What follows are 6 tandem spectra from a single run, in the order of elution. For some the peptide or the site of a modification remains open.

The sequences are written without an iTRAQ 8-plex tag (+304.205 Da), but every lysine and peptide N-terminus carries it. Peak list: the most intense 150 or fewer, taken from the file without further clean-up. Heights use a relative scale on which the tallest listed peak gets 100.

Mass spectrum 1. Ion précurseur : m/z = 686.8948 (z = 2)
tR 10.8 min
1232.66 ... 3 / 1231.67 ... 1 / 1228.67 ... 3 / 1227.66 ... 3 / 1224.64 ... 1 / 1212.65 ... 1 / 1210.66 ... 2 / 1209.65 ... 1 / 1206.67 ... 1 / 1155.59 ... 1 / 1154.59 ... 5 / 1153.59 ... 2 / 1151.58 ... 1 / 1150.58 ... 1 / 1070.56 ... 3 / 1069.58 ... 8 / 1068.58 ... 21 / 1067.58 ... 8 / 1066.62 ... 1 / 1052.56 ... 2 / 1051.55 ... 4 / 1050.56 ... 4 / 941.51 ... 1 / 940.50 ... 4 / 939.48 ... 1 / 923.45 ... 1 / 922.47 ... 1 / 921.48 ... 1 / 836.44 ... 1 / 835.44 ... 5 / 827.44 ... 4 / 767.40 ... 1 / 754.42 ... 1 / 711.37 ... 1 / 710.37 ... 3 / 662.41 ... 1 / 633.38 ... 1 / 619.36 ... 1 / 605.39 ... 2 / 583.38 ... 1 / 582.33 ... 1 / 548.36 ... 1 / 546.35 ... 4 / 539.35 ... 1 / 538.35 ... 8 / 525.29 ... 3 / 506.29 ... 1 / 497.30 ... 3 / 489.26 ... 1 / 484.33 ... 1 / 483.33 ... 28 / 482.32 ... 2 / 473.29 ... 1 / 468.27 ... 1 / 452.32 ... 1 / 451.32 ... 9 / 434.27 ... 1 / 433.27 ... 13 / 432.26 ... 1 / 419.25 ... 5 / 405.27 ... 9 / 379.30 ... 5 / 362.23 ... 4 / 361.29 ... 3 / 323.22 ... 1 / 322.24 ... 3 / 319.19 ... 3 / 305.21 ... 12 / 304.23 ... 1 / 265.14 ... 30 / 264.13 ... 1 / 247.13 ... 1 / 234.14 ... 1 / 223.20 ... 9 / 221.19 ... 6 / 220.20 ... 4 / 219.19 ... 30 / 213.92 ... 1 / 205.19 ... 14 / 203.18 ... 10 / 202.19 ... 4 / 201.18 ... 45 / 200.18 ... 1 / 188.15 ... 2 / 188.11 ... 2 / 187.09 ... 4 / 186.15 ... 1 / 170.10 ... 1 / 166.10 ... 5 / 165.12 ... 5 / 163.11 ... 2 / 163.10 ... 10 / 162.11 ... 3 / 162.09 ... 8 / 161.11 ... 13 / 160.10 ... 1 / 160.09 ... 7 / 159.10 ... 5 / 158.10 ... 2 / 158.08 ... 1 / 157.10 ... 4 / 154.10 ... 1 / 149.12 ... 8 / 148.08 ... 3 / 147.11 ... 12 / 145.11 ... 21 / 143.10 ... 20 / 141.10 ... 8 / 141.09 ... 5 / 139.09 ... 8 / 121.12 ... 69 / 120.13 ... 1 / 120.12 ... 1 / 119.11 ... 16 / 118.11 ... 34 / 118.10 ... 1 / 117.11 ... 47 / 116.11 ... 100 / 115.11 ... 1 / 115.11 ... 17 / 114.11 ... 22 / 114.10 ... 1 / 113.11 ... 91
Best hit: GYGQGPGK via the M+1 peak
How sure: 55%
Also possible: QLSSDSK (prob. 10%)
More than one peptide fits the precursor and some of the fragments.
Neutral mass: 1371.775 Da (M+1 peak)
Matched peaks (first sequence): {"113.11": "reporter ion", "114.10": "reporter ion", "114.11": "reporter ion", "115.11": "reporter ion", "115.11": "reporter ion", "116.11": "reporter ion", "117.11": "reporter ion", "118.10": "reporter ion", "118.11": "reporter ion", "119.11": "reporter ion", "120.12": "reporter ion", "121.12": "reporter ion", "305.21": "tag ion", "362.23": "b_1", "451.32": "y_1", "452.32": "y_1+i", "497.30": "a_2", "525.29": "b_2", "605.39": "y_3", "662.41": "y_4", "710.37": "b_4", "767.40": "b_5"}

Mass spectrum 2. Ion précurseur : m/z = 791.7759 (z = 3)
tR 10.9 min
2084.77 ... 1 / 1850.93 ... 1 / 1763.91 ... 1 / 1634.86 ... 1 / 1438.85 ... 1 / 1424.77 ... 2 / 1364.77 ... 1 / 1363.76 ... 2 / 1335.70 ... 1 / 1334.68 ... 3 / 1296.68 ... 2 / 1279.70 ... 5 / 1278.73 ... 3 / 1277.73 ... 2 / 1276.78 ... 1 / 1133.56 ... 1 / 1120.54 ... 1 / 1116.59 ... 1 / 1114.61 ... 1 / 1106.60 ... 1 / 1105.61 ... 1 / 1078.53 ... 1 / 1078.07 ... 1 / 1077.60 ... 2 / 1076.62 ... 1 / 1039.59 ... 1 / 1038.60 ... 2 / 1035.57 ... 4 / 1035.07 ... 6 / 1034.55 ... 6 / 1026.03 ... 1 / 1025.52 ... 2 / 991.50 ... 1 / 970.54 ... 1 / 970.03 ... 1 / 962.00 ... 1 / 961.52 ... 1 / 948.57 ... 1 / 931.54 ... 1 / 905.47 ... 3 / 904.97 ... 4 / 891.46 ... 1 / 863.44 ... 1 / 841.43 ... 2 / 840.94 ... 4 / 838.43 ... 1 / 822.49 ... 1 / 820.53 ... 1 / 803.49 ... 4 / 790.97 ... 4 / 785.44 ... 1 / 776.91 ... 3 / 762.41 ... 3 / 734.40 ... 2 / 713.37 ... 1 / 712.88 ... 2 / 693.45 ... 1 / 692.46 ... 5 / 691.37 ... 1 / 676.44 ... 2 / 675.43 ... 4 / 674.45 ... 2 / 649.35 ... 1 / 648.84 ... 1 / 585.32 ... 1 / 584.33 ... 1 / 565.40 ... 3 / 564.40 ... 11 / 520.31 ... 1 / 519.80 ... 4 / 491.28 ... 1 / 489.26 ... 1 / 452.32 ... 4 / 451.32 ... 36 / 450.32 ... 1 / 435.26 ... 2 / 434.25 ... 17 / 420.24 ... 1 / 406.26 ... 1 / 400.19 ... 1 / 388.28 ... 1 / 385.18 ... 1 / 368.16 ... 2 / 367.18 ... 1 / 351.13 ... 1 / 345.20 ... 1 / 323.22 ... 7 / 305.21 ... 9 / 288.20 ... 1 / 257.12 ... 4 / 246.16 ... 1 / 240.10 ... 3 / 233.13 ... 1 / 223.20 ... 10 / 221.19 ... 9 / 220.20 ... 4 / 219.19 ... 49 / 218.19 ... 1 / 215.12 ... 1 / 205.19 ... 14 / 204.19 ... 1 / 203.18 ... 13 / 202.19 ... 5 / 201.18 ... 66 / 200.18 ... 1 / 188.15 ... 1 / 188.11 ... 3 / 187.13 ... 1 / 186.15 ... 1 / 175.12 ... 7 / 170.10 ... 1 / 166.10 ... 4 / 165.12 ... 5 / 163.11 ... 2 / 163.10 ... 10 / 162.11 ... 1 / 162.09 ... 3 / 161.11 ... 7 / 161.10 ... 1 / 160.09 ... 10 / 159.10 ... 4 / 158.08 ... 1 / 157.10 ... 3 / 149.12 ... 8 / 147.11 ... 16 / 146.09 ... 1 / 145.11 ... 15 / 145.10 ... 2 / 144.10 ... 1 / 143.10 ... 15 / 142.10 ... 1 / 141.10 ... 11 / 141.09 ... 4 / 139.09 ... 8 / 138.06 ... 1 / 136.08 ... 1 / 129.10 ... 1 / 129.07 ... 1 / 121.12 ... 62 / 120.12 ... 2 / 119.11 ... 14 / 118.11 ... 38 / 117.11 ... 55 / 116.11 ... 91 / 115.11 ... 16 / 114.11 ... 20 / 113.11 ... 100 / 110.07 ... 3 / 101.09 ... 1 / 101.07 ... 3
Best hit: EGKDEEQQQQIK via the M+1 peak
How sure: 99%
Calculated monoisotopic mass: 2371.3111 Da | Intensity explained: 56% | Protein match: Internexin neuronal intermediate filament protein, alpha b (A0A3Q1F529) | Neutral mass: 2372.306 Da (M+1 peak)
Matched peaks: {"101.07": "Imm-Q", "113.11": "reporter ion", "114.11": "reporter ion", "115.11": "reporter ion", "116.11": "reporter ion", "117.11": "reporter ion", "118.11": "reporter ion", "119.11": "reporter ion", "120.12": "reporter ion", "121.12": "reporter ion", "305.21": "tag ion", "406.26": "a_1", "434.25": "b_1", "435.26": "b_1+i", "451.32": "y_1", "452.32": "y_1+i", "491.28": "b_2", "519.80": "b_4^2", "520.31": "b_4^2+i", "564.40": "y_2", "565.40": "y_2+i", "584.33": "b_5^2", "648.84": "b_6^2", "674.45": "y_3-H2O", "675.43": "y_3-NH3", "676.44": "y_3-NH3+i", "692.46": "y_3", "712.88": "b_7^2", "734.40": "internal GKDE", "776.91": "b_8^2", "785.44": "p-H2O^3", "803.49": "y_4-NH3", "820.53": "y_4", "840.94": "b_9^2", "904.97": "b_10^2", "905.47": "b_10^2+i", "931.54": "y_5-NH3", "948.57": "y_5", "961.52": "b_11^2", "970.03": "y_11^2", "1038.60": "b_4", "1076.62": "y_6", "1296.68": "b_6", "1424.77": "b_7"}

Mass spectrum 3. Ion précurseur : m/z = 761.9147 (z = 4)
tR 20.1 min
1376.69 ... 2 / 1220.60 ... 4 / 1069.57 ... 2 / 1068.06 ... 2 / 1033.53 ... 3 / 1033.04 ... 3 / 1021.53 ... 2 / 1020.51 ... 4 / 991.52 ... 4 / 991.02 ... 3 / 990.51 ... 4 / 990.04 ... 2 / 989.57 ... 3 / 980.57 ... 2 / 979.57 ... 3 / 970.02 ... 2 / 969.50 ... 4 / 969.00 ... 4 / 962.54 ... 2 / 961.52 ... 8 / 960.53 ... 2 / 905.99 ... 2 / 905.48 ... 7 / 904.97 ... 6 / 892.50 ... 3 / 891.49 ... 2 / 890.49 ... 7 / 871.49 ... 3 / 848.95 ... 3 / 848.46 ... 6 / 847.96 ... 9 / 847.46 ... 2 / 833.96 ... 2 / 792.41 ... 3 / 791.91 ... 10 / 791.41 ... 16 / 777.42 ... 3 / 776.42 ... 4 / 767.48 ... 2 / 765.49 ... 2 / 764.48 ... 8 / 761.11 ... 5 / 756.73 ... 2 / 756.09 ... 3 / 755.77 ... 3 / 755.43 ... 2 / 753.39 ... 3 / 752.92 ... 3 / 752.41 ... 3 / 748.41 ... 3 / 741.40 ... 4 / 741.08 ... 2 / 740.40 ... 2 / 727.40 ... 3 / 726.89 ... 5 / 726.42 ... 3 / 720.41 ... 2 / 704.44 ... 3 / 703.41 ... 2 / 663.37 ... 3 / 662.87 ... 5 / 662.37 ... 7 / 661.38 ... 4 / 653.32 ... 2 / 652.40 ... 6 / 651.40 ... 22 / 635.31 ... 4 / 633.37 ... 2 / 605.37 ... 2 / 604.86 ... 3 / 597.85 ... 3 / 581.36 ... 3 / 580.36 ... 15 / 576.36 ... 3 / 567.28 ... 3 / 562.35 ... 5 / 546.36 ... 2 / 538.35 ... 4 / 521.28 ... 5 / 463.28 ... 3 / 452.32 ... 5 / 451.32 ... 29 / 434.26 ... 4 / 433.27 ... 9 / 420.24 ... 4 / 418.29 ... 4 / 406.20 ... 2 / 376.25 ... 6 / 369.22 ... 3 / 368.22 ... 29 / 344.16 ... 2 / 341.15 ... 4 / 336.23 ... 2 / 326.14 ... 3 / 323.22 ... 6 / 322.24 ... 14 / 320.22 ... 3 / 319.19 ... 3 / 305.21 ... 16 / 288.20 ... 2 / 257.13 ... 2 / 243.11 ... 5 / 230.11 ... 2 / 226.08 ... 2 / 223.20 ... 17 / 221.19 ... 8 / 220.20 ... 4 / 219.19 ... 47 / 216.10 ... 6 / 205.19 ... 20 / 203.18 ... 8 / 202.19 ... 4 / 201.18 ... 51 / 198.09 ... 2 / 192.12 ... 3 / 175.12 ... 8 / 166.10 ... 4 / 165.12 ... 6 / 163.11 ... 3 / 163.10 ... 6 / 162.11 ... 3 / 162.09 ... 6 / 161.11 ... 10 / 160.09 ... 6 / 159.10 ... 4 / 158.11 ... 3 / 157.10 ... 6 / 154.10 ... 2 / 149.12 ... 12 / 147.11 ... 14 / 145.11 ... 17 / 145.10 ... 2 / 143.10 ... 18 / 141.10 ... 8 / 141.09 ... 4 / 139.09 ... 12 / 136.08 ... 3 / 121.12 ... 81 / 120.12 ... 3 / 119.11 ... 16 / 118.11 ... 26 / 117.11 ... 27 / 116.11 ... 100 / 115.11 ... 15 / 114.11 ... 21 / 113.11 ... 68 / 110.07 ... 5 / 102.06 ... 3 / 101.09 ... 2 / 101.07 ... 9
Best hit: QLDDKDEEINQQSQLAEK via the M+1 peak
How sure: 99%
Calculated monoisotopic mass: 3042.6238 Da | Intensity explained: 51% | Neutral mass: 3043.630 Da (M+1 peak)
Matched peaks: {"101.07": "Imm-Q", "102.06": "Imm-E", "113.11": "reporter ion", "114.11": "reporter ion", "115.11": "reporter ion", "116.11": "reporter ion", "117.11": "reporter ion", "118.11": "reporter ion", "119.11": "reporter ion", "120.12": "reporter ion", "121.12": "reporter ion", "305.21": "tag ion", "433.27": "b_1", "451.32": "y_1", "452.32": "y_1+i", "546.36": "b_2", "562.35": "y_2-H2O", "580.36": "y_2", "604.86": "b_5^2", "605.37": "b_5^2+i", "633.37": "a_3", "651.40": "y_3", "652.40": "y_3+i", "661.38": "b_3", "662.37": "b_6^2", "726.89": "b_7^2", "727.40": "b_7^2+i", "748.41": "a_4", "756.73": "y_14^3", "764.48": "y_4", "765.49": "y_4+i", "776.42": "b_4", "777.42": "b_4+i", "791.41": "b_8^2", "791.91": "b_8^2+i", "792.41": "b_8^2+2i", "847.96": "b_9^2", "848.46": "b_9^2+i", "848.95": "b_9^2+2i", "904.97": "b_10^2", "905.48": "b_10^2+i", "969.00": "b_11^2", "969.50": "b_11^2+i", "979.57": "y_6", "980.57": "y_6+i", "1033.04": "b_12^2", "1033.53": "b_12^2+i"}

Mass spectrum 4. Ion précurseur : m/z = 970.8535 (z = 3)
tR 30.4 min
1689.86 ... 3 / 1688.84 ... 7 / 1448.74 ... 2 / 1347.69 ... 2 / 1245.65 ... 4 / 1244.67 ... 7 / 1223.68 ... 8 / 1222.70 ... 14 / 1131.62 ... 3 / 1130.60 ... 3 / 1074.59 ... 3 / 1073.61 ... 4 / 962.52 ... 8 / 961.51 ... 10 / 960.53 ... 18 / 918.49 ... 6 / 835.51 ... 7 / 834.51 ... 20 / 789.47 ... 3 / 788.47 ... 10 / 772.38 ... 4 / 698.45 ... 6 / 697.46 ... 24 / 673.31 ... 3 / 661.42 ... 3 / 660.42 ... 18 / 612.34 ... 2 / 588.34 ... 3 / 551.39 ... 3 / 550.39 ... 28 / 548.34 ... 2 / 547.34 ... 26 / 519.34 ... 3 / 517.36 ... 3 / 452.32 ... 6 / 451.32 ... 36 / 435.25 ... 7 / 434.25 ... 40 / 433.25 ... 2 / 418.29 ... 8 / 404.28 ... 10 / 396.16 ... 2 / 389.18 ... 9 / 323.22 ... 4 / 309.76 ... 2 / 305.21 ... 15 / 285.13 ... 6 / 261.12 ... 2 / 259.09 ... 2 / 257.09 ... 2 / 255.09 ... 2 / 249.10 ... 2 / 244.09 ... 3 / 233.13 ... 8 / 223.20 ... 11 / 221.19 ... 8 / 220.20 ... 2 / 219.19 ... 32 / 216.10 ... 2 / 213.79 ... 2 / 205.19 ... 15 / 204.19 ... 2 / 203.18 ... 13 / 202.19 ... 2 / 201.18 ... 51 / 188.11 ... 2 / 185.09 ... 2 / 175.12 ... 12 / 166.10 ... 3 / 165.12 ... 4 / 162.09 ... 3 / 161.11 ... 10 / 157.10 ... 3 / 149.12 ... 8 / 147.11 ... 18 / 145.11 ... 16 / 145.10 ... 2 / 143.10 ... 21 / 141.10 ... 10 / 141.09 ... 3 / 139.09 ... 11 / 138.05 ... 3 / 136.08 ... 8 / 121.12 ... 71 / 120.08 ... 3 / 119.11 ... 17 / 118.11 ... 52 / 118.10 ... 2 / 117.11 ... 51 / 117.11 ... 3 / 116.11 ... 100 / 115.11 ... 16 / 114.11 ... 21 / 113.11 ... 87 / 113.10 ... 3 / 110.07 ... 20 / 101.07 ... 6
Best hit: EILQ[Deamidated]GDLGNTVQDPYQHFVK
How sure: 30%
Also possible: EILQGDLGNTVQDPYQ[Deamidated]HFVK (prob. 30%); EILQGDLGN[Deamidated]TVQDPYQHFVK (prob. 20%)
These differ only in where the modification sits.
Neutral mass: 2909.539 Da
Matched peaks (first sequence): {"101.07": "Imm-Q", "110.07": "Imm-H", "113.11": "reporter ion", "114.11": "reporter ion", "115.11": "reporter ion", "116.11": "reporter ion", "117.11": "reporter ion", "117.11": "reporter ion", "118.10": "reporter ion", "118.11": "reporter ion", "119.11": "reporter ion", "121.12": "reporter ion", "136.08": "Imm-Y", "305.21": "tag ion", "389.18": "internal PYQ", "434.25": "b_1", "435.25": "b_1+i", "451.32": "y_1", "452.32": "y_1+i", "519.34": "a_2", "547.34": "b_2", "548.34": "b_2+i", "550.39": "y_2", "551.39": "y_2+i", "660.42": "b_3", "661.42": "b_3+i", "673.31": "internal PYQHF", "697.46": "y_3", "698.45": "y_3+i", "772.38": "internal PYQHFV", "789.47": "b_4", "834.51": "y_4", "835.51": "y_4+i", "961.51": "b_6", "962.52": "b_6+i", "1074.59": "b_7", "1131.62": "b_8", "1222.70": "y_7", "1245.65": "b_9", "1448.74": "y_9-NH3", "1688.84": "b_13", "1689.86": "b_13+i"}

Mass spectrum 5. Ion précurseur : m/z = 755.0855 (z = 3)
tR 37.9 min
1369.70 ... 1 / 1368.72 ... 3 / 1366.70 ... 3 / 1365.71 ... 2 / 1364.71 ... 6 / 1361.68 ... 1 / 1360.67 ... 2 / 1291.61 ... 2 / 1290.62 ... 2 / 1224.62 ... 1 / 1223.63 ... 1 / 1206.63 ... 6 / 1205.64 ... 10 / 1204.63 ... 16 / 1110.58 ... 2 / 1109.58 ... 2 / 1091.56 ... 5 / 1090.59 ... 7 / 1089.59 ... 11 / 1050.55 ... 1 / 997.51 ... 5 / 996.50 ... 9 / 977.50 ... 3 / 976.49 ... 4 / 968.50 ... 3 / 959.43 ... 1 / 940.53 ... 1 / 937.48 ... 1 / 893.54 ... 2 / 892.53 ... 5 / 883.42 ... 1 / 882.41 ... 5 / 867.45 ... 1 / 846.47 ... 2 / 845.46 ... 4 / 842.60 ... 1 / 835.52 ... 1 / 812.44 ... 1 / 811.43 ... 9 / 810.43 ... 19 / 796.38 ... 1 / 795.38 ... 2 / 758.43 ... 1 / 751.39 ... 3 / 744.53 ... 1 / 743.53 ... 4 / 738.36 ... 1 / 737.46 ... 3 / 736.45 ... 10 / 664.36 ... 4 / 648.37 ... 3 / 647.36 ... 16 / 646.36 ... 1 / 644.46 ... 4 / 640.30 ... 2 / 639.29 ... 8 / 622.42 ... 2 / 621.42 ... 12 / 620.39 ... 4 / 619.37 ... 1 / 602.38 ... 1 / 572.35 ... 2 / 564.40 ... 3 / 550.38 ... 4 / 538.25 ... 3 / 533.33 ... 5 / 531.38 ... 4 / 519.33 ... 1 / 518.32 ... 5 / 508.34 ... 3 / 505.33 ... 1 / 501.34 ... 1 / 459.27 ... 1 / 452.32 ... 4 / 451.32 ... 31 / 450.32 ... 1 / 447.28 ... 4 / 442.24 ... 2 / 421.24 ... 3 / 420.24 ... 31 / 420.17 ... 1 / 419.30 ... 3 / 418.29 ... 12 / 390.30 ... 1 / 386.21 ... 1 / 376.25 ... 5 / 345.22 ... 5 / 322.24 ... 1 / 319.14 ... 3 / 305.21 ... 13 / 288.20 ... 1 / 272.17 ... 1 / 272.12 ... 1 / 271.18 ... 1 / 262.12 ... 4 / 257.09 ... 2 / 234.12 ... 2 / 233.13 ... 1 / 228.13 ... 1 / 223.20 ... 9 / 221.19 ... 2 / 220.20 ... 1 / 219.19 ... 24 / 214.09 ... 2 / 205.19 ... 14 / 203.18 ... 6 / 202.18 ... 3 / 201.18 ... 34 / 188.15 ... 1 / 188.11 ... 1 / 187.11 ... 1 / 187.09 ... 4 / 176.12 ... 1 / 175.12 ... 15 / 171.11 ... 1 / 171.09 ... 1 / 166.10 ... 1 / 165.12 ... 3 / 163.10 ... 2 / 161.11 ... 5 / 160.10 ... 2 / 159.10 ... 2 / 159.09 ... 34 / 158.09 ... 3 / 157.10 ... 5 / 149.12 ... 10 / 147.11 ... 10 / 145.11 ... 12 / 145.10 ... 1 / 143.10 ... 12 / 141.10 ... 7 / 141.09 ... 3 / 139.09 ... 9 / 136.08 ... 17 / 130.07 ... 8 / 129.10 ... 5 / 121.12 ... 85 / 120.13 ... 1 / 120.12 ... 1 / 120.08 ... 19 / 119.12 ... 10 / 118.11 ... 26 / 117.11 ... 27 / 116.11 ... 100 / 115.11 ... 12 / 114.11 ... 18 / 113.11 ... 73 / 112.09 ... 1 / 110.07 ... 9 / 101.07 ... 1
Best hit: AAAEYWLNFGVDGIK via the M+1 peak
How sure: 99%
Calculated monoisotopic mass: 2261.2306 Da | Intensity explained: 54% | Protein match: Solute carrier family 3 member 2a (A0A3Q1GW80) | Neutral mass: 2262.235 Da (M+1 peak)
Matched peaks: {"113.11": "reporter ion", "114.11": "reporter ion", "115.11": "reporter ion", "116.11": "reporter ion", "117.11": "reporter ion", "118.11": "reporter ion", "119.12": "reporter ion", "120.12": "reporter ion", "121.12": "reporter ion", "136.08": "Imm-Y", "159.09": "Imm-W", "160.10": "Imm-W+i", "272.12": "internal AAE", "305.21": "tag ion", "319.14": "internal NFG", "376.25": "b_1", "447.28": "b_2", "451.32": "y_1", "452.32": "y_1+i", "518.32": "b_3", "564.40": "y_2", "619.37": "a_4", "621.42": "y_3", "622.42": "y_3+i", "647.36": "b_4", "648.37": "b_4+i", "736.45": "y_4", "737.46": "y_4+i", "810.43": "b_5", "811.43": "b_5+i", "812.44": "b_5+2i", "835.52": "y_5", "892.53": "y_6", "893.54": "y_6+i", "996.50": "b_6", "997.51": "b_6+i", "1091.56": "b_7-H2O", "1109.58": "b_7", "1110.58": "b_7+i", "1223.63": "b_8", "1224.62": "b_8+i"}

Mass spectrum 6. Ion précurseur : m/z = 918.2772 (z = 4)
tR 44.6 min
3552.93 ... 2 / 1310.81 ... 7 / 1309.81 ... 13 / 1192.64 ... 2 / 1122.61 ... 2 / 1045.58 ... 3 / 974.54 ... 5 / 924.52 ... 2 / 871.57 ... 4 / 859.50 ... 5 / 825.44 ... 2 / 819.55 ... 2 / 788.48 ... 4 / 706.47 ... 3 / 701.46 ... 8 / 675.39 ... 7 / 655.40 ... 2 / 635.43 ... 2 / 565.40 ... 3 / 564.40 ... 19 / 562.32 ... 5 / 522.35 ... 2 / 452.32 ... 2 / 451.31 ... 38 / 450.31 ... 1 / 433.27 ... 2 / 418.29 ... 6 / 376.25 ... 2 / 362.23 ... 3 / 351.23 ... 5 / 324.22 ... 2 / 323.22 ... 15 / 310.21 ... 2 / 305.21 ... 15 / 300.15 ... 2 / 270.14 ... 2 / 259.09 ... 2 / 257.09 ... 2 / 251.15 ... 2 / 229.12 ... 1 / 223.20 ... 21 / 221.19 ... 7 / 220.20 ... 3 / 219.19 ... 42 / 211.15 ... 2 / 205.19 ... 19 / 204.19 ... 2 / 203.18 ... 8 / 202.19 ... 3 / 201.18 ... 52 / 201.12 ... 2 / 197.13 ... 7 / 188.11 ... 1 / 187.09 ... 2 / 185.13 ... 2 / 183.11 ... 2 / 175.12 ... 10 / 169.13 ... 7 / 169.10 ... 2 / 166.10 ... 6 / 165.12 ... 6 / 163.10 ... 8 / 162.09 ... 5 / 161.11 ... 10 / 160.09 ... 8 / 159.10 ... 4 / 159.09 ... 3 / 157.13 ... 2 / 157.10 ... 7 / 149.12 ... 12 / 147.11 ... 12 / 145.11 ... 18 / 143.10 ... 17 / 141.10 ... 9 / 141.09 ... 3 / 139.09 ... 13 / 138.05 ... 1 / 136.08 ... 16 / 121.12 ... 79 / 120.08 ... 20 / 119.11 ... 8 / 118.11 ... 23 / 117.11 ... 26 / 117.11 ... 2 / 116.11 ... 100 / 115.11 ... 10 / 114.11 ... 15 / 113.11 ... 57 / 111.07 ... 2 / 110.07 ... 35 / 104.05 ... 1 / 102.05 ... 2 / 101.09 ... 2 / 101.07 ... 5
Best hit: GAEILADAFKDYAVSTVPVLEGLHLK via the M+1 peak
How sure: 99%
Calculated monoisotopic mass: 3668.0957 Da | Intensity explained: 56% | Protein match: Dimethylarginine dimethylaminohydrolase 1 (A0A3Q1FVU9) | Neutral mass: 3669.080 Da (M+1 peak)
Matched peaks: {"102.05": "Imm-E", "110.07": "Imm-H", "111.07": "Imm-H+i", "113.11": "reporter ion", "114.11": "reporter ion", "115.11": "reporter ion", "116.11": "reporter ion", "117.11": "reporter ion", "117.11": "reporter ion", "118.11": "reporter ion", "119.11": "reporter ion", "121.12": "reporter ion", "136.08": "Imm-Y", "300.15": "internal LAD", "305.21": "tag ion", "310.21": "internal PVL", "351.23": "y_3^2", "362.23": "b_1", "433.27": "b_2", "451.31": "y_1", "452.32": "y_1+i", "562.32": "b_3", "564.40": "y_2", "565.40": "y_2+i", "655.40": "y_9^2", "675.39": "b_4", "701.46": "y_3", "788.48": "b_5", "859.50": "b_6", "871.57": "y_5", "974.54": "b_7", "1045.58": "b_8", "1122.61": "b_16-NH3^2", "1192.64": "b_9", "1309.81": "y_9", "1310.81": "y_9+i"}

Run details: Species of origin: Acanthochromis polyacanthus. Recorded for this sample: material: whole brain; time: juvenile, 5 weeks old; extract: protein, tryptic peptides, SCX fractionated; mixed channels: control and elevated CO2 (short-term, long-term, inter-generational) for sensitive and tolerant parental phenotypes. Digestion enzyme: trypsin. Tandem mass spectra were obtained on Q Exactive HF.